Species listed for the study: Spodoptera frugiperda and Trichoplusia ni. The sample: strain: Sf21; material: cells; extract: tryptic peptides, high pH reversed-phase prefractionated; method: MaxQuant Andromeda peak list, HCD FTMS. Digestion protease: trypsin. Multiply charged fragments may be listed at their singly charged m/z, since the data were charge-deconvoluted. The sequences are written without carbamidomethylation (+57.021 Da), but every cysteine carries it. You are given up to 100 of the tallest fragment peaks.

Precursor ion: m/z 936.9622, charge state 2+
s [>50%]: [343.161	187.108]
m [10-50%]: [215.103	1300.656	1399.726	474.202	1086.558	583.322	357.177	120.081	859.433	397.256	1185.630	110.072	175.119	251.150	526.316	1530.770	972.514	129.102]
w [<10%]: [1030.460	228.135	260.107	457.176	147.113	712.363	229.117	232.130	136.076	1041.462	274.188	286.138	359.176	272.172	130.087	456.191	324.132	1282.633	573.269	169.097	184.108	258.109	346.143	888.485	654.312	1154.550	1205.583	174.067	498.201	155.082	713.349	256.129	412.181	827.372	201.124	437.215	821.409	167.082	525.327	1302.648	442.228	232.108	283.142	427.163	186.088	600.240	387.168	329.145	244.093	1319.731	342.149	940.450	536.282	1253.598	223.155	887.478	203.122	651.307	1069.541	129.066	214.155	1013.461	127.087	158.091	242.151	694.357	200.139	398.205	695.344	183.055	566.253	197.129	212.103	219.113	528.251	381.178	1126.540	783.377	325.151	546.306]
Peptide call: DVQMVDVNLFEGEHLK (99%)
Modifications: none; Error: +0.6 ppm; Explained intensity: 66%; Order taken from the database: D1-V2, G12-E13, H14-L15
Assignments: 343.161 b3, 187.108 a2, 215.103 b2, 1300.656 y11, 1399.726 y12, 474.202 b4, 1086.558 y9, 583.322 y5, 120.081 F immonium, 859.433 y7, 397.256 y3, 1185.630 y10, 110.072 H immonium, 251.150 int(HL), 1530.770 y13, 972.514 y8, 129.102 y1-H2O, 228.135 int(VQ), 260.107 int(QM), 457.176 b4-NH3, 147.113 y1, 712.363 y6, 359.176 int(VQM), 130.087 y1-NH3, 456.191 b4-H2O, 324.132 int(GEH), 1282.633 y11-H2O, 573.269 b5, 346.143 int(MVD), 437.215 int(GEHL), 821.409 y14-NH3^2+, 442.228 int(DVNL), 329.145 int(DVN), 223.155 int(HL-CO), 1069.541 y9-NH3, 694.357 y6-H2O, 200.139 int(VQ-CO), 325.151 b3-H2O